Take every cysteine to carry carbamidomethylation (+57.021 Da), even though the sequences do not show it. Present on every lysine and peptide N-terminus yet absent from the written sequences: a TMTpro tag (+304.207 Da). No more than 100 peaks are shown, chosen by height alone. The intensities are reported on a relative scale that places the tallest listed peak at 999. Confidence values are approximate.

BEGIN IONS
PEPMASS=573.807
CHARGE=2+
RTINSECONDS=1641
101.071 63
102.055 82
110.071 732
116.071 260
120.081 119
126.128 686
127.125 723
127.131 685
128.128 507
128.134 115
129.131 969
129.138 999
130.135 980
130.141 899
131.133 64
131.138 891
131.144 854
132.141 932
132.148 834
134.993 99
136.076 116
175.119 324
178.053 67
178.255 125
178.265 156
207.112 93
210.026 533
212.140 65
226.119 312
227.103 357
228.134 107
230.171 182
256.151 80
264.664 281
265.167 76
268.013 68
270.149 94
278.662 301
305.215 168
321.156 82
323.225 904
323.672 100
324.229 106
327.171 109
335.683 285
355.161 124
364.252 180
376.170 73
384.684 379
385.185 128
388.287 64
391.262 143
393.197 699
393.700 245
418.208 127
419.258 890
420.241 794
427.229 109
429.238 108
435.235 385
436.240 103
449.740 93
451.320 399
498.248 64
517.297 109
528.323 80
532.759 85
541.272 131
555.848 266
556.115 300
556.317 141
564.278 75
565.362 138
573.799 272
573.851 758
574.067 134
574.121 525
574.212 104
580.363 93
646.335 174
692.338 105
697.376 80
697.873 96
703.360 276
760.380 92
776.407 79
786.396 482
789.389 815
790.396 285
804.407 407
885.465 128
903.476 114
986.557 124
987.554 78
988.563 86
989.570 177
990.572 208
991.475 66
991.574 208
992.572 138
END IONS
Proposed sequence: DPEGTVQP
Probability: 90%
Formula: C43[13C]7H80N10[15N]2O18 | Monoisotopic mass: 1145.5889 Da | Explained intensity: 49% | Backbone bonds with an ion: 7 of 7 | Source protein: Cysteine-rich protein 2 (Crip2, Q9DCT8) | Position in protein: 201-208 | Protein's organism: Mus musculus | Observed mass: 1145.599 Da | Order not fixed by the main ion series: none
Peak assignments: 101.071 immonium Q, 102.055 immonium E, 116.071 y1+, 126.128 reporter, 127.125 reporter, 127.131 reporter, 128.128 reporter, 128.134 reporter, 129.131 reporter, 129.138 reporter, 130.135 reporter, 130.141 reporter, 131.133 reporter, 131.138 reporter, 131.144 reporter, 132.141 reporter, 132.148 reporter, 226.119 y2-H2O+, 227.103 y2-NH3+, 305.215 whole tag, 420.241 b1+, 517.297 b2+, 573.799 prec++, 646.335 b3+, 703.360 b4+, 776.407 a5+, 786.396 b5-H2O+, 804.407 b5+, 885.465 b6-H2O+, 903.476 b6+

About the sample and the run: The sample is from Mus musculus. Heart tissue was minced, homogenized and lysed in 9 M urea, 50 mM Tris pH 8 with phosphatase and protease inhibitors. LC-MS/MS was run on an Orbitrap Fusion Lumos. Recorded for this sample: material: heart. For digestion, trypsin was used. Mass spectrometer Orbitrap Fusion Lumos, fragmentation HCD.